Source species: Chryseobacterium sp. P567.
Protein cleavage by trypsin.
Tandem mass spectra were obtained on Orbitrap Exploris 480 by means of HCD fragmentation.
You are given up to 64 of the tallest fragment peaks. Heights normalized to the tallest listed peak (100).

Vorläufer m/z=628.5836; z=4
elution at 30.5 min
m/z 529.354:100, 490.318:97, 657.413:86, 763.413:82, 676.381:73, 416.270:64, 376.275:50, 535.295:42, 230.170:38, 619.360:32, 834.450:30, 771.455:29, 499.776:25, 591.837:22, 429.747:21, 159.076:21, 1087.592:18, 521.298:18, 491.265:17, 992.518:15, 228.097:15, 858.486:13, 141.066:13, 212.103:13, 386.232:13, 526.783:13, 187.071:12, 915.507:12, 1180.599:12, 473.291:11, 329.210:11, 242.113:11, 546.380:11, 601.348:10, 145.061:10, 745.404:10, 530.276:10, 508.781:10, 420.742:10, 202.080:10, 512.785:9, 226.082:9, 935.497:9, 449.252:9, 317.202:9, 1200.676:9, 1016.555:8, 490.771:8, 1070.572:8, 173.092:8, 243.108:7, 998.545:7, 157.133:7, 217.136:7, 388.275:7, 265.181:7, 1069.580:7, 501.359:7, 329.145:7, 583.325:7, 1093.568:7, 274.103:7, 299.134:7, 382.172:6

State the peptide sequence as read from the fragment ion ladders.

Converting the precursor at m/z 628.5836 (4+) to neutral mass gives 2510.305 Da.

y-ion series, C-terminus onward, starting at 19.018 (water plus a proton):
y1 376.275: +357.257 = K(+229.16)
y2 490.318: +114.043 = N
y3 619.360: +129.042 = E
y4 676.381: +57.021 = G
y5 763.413: +87.032 = S
y6 834.450: +71.037 = A
y7 935.497: +101.047 = T
y8 992.518: +57.021 = G
y9 1093.568: +101.050 = T
y10 1180.599: +87.031 = S
Delta (MH+ - last y): 1330.71 = an unassigned stretch

b ladder as read from the N-terminus, with a proton (1.007) as the base:
b1 317.202: +316.195 = S with the terminal +229.16
b2 416.270: +99.068 = V
b3 529.354: +113.084 = L/I
b4 657.413: +128.059 = Q
b5 771.455: +114.042 = N
b6 858.486: +87.031 = S
b7 915.507: +57.021 = G
b8 1016.555: +101.048 = T
b9 1087.592: +71.037 = A
b10 1200.676: +113.084 = L/I

Joining the ladders at b 1200.676 and y 1180.599: 131.04 = M

The peptide that matches is (+229.16)-SVLQNSGTALMSTGTASGENK(+229.16), with a calculated mass of 2510.305 Da. The mass differences alone cannot distinguish L from I.

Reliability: high, 99%
Labelled peaks:
m/z 141.066: internal-GT-H2O
m/z 145.061: internal-SG
m/z 159.076: internal-GT
m/z 173.092: internal-TA
m/z 187.071: internal-GE
m/z 202.080: internal-NS
m/z 230.170: cleaved tag
m/z 243.108: internal-QN
m/z 274.103: internal-SGE
m/z 317.202: b1+
m/z 376.275: y1+
m/z 388.275: a2+
m/z 416.270: b2+
m/z 473.291: y2-NH3+
m/z 490.318: y2+
m/z 501.359: a3+
m/z 529.354: b3+
m/z 601.348: y3-H2O+
m/z 619.360: y3+
m/z 657.413: b4+
m/z 676.381: y4+
m/z 745.404: y5-H2O+
m/z 763.413: y5+
m/z 771.455: b5+
m/z 834.450: y6+
m/z 858.486: b6+
m/z 915.507: b7+
m/z 935.497: y7+
m/z 992.518: y8+
m/z 998.545: b8-H2O+
m/z 1016.555: b8+
m/z 1069.580: b9-H2O+
m/z 1070.572: b9-NH3+
m/z 1087.592: b9+
m/z 1093.568: y9+
m/z 1180.599: y10+
m/z 1200.676: b10+